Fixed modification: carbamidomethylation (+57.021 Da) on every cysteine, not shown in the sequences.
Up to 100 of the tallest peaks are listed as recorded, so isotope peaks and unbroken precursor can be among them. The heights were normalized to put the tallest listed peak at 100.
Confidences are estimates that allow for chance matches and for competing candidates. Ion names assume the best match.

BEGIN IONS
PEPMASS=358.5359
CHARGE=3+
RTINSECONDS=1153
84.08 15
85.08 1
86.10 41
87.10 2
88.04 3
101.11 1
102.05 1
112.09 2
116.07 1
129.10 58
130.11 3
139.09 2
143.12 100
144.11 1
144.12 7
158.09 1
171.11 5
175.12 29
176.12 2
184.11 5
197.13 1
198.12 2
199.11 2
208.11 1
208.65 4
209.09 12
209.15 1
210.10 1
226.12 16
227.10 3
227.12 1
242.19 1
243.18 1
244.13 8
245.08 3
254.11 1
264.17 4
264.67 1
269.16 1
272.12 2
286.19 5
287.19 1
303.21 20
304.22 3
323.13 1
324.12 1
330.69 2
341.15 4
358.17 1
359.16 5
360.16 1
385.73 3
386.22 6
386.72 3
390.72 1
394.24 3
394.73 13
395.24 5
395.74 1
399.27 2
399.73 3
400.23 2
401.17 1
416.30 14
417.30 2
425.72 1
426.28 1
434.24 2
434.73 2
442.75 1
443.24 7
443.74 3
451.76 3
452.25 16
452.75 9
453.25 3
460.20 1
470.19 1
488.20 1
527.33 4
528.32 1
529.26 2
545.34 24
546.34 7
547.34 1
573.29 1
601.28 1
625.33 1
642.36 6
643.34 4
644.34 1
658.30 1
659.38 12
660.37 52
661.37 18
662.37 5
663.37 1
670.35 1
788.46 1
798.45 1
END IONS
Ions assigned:
m/z 175.12: y1
m/z 303.21: y2
m/z 416.30: y3
m/z 208.65: y3++
m/z 545.34: y4
m/z 660.37: y5
m/z 330.69: y5++
m/z 788.46: y6
m/z 394.73: y6++
m/z 452.25: y7++
m/z 171.11: b2
m/z 529.26: b5
m/z 658.30: b6
m/z 158.09: y1-NH3
m/z 286.19: y2-NH3
m/z 399.27: y3-NH3
m/z 527.33: y4-H2O
m/z 264.17: y4-H2O++
m/z 642.36: y5-H2O
m/z 643.34: y5-NH3
m/z 385.73: y6-H2O++
m/z 386.22: y6-NH3++
m/z 443.24: y7-H2O++
m/z 199.11: b4-NH3++
m/z 143.12: a2
m/z 242.19: internal IK
m/z 244.13: internal DK
m/z 245.08: internal N[+0.9840]E
m/z 359.16: internal DKN[+0.9840]
m/z 488.20: internal DKN[+0.9840]E
m/z 84.08: immonium K-NH3
m/z 86.10: immonium L/I
m/z 88.04: immonium D
m/z 101.11: immonium K
m/z 102.05: immonium E
m/z 112.09: immonium R-NH3
m/z 85.08: immonium K-NH3 isotope
m/z 87.10: immonium L/I isotope
m/z 144.12: a2 isotope
m/z 176.12: y1 isotope
m/z 209.15: y3++ isotope
m/z 264.67: y4-H2O++ isotope
m/z 287.19: y2-NH3 isotope
m/z 304.22: y2 isotope
m/z 360.16: internal DKN[+0.9840] isotope
m/z 386.72: y6-NH3++ isotope
m/z 395.24: y6++ isotope
m/z 395.74: y6++ 2nd isotope
m/z 417.30: y3 isotope
m/z 452.75: y7++ isotope
m/z 453.25: y7++ 2nd isotope
m/z 546.34: y4 isotope
m/z 547.34: y4 2nd isotope
m/z 644.34: y5-NH3 isotope
m/z 661.37: y5 isotope
m/z 662.37: y5 2nd isotope
m/z 663.37: y5 3rd isotope
Interpretation: GIDKN[+0.9840]EIKR
Certainty: secure, 99%
Next best: none found
Chemical formula: C45H80N14O16
Mass error: -1.7 ppm
Explained intensity: 74%
Cleavages seen: 7 of 8
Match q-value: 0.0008
Protein: Elongation factor Tu (tuf, A0A2G9IHV0)
Position in protein: 282-290

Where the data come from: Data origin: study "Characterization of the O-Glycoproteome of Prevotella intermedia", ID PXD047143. Species sampled: Prevotella intermedia ATCC 25611 = DSM 20706. The sample: strain: ATCC 25611. Proteolysis was carried out with trypsin. MS instrument: Orbitrap Fusion Lumos.